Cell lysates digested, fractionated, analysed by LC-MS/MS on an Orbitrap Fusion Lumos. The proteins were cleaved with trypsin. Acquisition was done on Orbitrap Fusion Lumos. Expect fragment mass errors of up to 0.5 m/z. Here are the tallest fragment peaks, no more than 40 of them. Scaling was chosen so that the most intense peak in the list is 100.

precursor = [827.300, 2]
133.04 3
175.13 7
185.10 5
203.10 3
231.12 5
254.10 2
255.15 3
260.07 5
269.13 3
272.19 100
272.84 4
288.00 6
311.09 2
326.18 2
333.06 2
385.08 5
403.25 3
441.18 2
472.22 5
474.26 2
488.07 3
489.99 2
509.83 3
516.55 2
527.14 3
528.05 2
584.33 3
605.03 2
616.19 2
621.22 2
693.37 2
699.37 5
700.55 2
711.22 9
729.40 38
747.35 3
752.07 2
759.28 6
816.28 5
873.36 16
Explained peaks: 175.13 y1+, 272.19 y2+, 474.26 y4+, 759.28 y7+, 816.28 y8+, 873.36 y9+, 231.12 b2+, 288.00 b3+, 403.25 b4+, 489.99 b5+, 621.22 b6+, 254.10 y2-H2O+, 255.15 y2-NH3+, 385.08 b4-H2O+, 472.22 b5-H2O+, 203.10 a2+, 260.07 a3+
Best hit: DDGDSMC[Carbamidomethyl]GGPGMSDPR (near certain)
Formula: C61H96N20O28S3 | Theoretical neutral mass: 1652.5865 Da | Cleavages seen: 11 of 15 | Order not shown by the fragments: P10-M12, S13-D14